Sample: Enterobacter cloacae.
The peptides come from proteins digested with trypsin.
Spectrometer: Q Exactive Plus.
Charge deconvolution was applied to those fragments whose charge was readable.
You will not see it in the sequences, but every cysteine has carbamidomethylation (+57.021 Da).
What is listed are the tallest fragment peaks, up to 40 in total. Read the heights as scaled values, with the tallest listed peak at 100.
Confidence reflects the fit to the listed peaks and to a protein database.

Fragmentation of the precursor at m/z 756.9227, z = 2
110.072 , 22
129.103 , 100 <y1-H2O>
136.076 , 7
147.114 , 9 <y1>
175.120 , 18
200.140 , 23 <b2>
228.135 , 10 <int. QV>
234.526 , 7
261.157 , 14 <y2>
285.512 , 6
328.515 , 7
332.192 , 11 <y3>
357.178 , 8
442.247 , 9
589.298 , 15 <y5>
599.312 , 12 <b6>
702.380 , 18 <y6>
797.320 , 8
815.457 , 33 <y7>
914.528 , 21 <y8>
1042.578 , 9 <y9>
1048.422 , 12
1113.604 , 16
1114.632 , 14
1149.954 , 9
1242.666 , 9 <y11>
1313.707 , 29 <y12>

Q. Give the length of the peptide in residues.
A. It has 14 residues.

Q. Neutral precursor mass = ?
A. 1511.831 Da, obtained as 2 × (m/z − 1.00728).

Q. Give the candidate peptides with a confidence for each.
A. AKAEAQVIIEQANK (99%)

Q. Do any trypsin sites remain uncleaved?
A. Total missed: 1 (after K2).